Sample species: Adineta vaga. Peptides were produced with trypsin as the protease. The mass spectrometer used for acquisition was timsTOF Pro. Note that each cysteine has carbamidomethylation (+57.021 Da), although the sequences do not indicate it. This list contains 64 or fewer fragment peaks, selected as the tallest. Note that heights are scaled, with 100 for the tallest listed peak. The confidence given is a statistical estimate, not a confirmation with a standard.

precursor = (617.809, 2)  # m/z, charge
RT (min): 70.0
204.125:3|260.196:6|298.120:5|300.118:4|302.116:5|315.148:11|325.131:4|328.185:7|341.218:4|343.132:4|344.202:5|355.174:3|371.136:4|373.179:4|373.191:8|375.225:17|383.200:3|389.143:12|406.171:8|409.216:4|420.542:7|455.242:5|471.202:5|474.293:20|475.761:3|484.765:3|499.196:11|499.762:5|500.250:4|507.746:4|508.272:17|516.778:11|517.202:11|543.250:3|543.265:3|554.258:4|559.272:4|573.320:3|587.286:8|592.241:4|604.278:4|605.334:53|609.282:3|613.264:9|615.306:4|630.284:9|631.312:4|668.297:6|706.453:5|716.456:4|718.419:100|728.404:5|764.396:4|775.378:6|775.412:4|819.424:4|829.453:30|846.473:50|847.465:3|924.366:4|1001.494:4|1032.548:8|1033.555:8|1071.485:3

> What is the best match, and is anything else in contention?
SDWQLMVDLK
Conf.: very strong

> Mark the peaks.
[(718.419, "y6"), (605.334, "y5"), (846.473, "y7"), (829.453, "y7-17"), (474.293, "y4"), (508.272, "y8-17^2"), (375.225, "y3"), (389.143, "b3"), (516.778, "y8^2"), (517.202, "b4"), (499.196, "b4-18"), (630.284, "b5"), (613.264, "b5-17"), (1033.555, "y8 M+1"), (1032.548, "y8"), (373.191, "QLM internal"), (328.185, "VDL internal"), (260.196, "y2"), (559.272, "WQLM internal"), (371.136, "b3-18"), (543.250, "DWQL internal"), (1071.485, "b9-17")]

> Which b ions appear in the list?
b3, b4 and b5.

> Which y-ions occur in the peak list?
y2, y3, y4, y5, y6, y7 and y8.

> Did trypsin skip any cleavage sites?
There are none.